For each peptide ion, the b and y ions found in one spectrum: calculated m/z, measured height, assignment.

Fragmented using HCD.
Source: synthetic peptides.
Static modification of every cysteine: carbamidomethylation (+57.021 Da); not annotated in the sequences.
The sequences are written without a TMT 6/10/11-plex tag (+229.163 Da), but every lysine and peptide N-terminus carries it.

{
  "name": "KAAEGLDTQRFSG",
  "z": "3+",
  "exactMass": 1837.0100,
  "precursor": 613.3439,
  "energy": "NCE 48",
  "ms2": [[163.071, 240, "y2"], [294.218, 519, "b1++"], [310.140, 80, "y3"], [329.736, 400, "b2++"], [365.255, 400, "b3++"], [429.776, 639, "b4++"], [458.287, 999, "b5++"], [466.241, 180, "y4"], [514.829, 230, "b6++"], [572.342, 939, "b7++"], [587.428, 140, "b1"], [594.299, 140, "y5"], [622.866, 70, "b8++"], [658.465, 60, "b2"], [695.347, 709, "y6"], [729.502, 50, "b3"], [810.374, 90, "y7"], [858.545, 60, "b4"], [915.566, 90, "b5"], [923.458, 40, "y8"], [980.480, 130, "y9"], [1109.522, 30, "y10"], [1143.677, 50, "b7"], [1180.559, 30, "y11"], [1251.596, 70, "y12"]]
}

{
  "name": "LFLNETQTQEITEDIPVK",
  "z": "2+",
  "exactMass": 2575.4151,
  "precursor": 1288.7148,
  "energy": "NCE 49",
  "ms2": [[343.254, 999, "b1"], [376.276, 450, "y1"], [475.344, 100, "y2"], [490.323, 759, "b2"], [572.397, 330, "y3"], [603.407, 260, "b3"], [685.481, 40, "y4"], [717.450, 310, "b4"], [846.492, 190, "b5"], [947.540, 70, "b6"], [1075.599, 30, "b7"], [1176.646, 10, "b8"]]
}

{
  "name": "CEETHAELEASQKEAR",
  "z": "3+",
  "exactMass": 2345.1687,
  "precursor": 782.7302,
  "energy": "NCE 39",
  "ms2": [[175.119, 599, "y1"], [246.156, 699, "y2"], [390.201, 300, "b1"], [443.700, 699, "b5++"], [479.219, 500, "b6++"], [509.796, 599, "y7++"], [519.243, 300, "b2"], [543.740, 999, "b7++"], [600.282, 300, "b8++"], [630.859, 500, "y9++"], [648.286, 400, "b3"], [664.803, 400, "b9++"], [700.322, 100, "b10++"], [730.899, 300, "y11++"], [749.334, 599, "b4"], [799.428, 300, "y12++"], [849.952, 200, "y13++"], [957.430, 100, "b6"], [978.995, 200, "y15++"], [1018.584, 300, "y7"], [1051.017, 200, "b14++"], [1086.536, 500, "b15++"], [1147.627, 200, "y8"], [1260.711, 100, "y9"], [1389.754, 100, "y10"]]
}

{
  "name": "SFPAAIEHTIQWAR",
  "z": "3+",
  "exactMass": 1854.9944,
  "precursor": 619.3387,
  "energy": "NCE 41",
  "ms2": [[175.119, 270, "y1"], [246.156, 60, "y2"], [317.202, 200, "b1"], [432.235, 100, "y3"], [456.246, 40, "y7++"], [464.271, 769, "b2"], [541.795, 60, "b8++"], [560.294, 190, "y4"], [592.319, 50, "b9++"], [632.361, 779, "b4"], [648.346, 20, "y11++"], [673.378, 320, "y5"], [703.398, 999, "b5"], [774.426, 529, "y6"], [816.482, 230, "b6"], [911.485, 300, "y7"], [945.524, 250, "b7"], [1040.527, 180, "y8"], [1153.611, 40, "y9"], [1224.648, 20, "y10"], [1295.686, 20, "y11"], [1392.738, 20, "y12"]]
}

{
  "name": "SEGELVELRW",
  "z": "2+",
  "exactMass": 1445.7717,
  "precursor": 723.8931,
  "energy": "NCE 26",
  "ms2": [[205.097, 50, "y1"], [317.202, 70, "b1"], [361.198, 50, "y2"], [446.245, 160, "b2"], [474.282, 649, "y3"], [603.325, 50, "y4"], [621.848, 490, "b9++"], [632.309, 220, "b4"], [702.393, 60, "y5"], [745.393, 200, "b5"], [815.477, 150, "y6"], [844.461, 260, "b6"], [973.504, 999, "b7"], [1001.541, 210, "y8"], [1086.588, 120, "b8"], [1130.584, 90, "y9"]]
}

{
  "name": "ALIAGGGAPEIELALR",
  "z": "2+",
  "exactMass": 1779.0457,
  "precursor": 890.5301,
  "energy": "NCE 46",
  "ms2": [[175.119, 380, "y1"], [288.203, 50, "y2"], [301.207, 999, "b1"], [359.240, 50, "y3"], [414.291, 649, "b2"], [472.324, 160, "y4"], [527.375, 220, "b3"], [598.413, 100, "b4"], [601.367, 30, "y5"], [655.434, 40, "b5"], [712.456, 50, "b6"], [714.451, 70, "y6"], [769.477, 170, "b7"], [840.514, 150, "b8"], [940.546, 40, "y8"], [1066.609, 40, "b10"], [1125.626, 10, "y11"], [1182.648, 30, "y12"], [1253.685, 40, "y13"], [1366.769, 20, "y14"]]
}

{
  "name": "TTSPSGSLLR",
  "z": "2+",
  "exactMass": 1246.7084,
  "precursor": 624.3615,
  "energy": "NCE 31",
  "ms2": [[175.119, 999, "y1"], [288.203, 50, "y2"], [331.218, 200, "b1"], [432.266, 130, "b2"], [519.298, 250, "b3"], [545.341, 50, "y5"], [616.350, 220, "b4"], [703.382, 110, "b5"], [729.425, 350, "y7"], [760.404, 120, "b6"], [816.457, 260, "y8"], [847.436, 509, "b7"], [917.505, 470, "y9"], [960.520, 679, "b8"], [1073.604, 639, "b9"]]
}

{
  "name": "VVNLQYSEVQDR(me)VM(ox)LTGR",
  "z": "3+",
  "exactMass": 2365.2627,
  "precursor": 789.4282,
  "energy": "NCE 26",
  "ms2": [[175.119, 90, "y1"], [232.140, 60, "y2"], [329.239, 250, "b1"], [333.188, 30, "y3"], [428.307, 100, "b2"], [431.750, 999, "y7++"], [446.272, 60, "y4"], [542.350, 80, "b3"], [593.308, 40, "y5"], [602.827, 280, "y10++"], [655.434, 90, "b4"], [692.376, 40, "y6"], [792.396, 60, "y13++"], [837.954, 90, "b12++"], [856.425, 80, "y14++"], [887.488, 60, "b13++"], [946.556, 60, "b6"], [969.989, 120, "y16++"], [1017.548, 70, "b15++"], [1019.523, 170, "y17++"], [1096.583, 40, "b17++"], [1105.578, 180, "y9"], [1162.631, 70, "b8"], [1504.785, 180, "b11"]]
}

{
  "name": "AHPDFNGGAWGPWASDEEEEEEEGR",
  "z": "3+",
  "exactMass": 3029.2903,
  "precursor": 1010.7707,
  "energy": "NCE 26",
  "ms2": [[175.119, 40, "y1"], [232.140, 120, "y2"], [301.207, 30, "b1"], [361.183, 90, "y3"], [438.266, 270, "b2"], [456.232, 40, "b6++"], [484.743, 70, "b7++"], [490.226, 80, "y4"], [513.254, 290, "b8++"], [548.772, 889, "b9++"], [619.268, 100, "y5"], [641.812, 310, "b10++"], [650.346, 100, "b4"], [670.323, 999, "b11++"], [718.849, 220, "b12++"], [748.311, 90, "y6"], [797.414, 80, "b5"], [811.889, 310, "b13++"], [846.337, 699, "y14++"], [847.407, 340, "b14++"], [874.848, 470, "y15++"], [877.353, 110, "y7"], [890.923, 110, "b15++"], [911.457, 90, "b6"], [948.437, 70, "b16++"], [967.887, 260, "y16++"], [1006.396, 140, "y8"], [1012.958, 70, "b17++"], [1025.500, 90, "b8"], [1077.479, 50, "b18++"], [1096.537, 350, "b9"], [1135.439, 130, "y9"], [1142.001, 40, "b19++"], [1250.465, 140, "y10"], [1282.617, 270, "b10"], [1337.498, 500, "y11"], [1339.638, 320, "b11"], [1408.535, 200, "y12"], [1691.667, 80, "y14"]]
}